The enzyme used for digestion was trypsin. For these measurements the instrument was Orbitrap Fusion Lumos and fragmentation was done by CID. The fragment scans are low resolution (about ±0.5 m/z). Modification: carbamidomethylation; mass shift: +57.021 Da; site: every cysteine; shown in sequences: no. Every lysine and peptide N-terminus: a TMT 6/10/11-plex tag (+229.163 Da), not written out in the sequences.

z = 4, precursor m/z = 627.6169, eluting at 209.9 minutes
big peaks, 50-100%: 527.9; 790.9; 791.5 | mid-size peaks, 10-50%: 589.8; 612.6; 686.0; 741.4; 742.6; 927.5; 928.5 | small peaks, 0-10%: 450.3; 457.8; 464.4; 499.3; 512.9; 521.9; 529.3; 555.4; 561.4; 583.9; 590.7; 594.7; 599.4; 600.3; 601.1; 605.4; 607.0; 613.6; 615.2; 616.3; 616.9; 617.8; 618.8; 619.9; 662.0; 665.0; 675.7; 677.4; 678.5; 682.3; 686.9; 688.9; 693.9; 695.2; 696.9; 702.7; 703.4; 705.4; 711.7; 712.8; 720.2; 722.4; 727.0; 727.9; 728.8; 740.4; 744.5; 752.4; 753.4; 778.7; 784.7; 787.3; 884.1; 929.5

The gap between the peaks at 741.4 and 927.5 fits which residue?
The gap equals 186.1 and corresponds to tryptophan (W), which has a residue mass of 186.1.

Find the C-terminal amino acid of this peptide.
That is arginine (R).

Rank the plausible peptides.
VLGELWPLFGGHLTKPER
Certainty: 99%

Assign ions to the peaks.
b6++ 464.4 | y12+++ 527.9 | y13+++ 589.8 | y9++ 612.6 | y10++ 686.0 | b5 741.4 | y12++ 790.9 | y13++ 884.1 | b6 927.5 | b6 isotope 928.5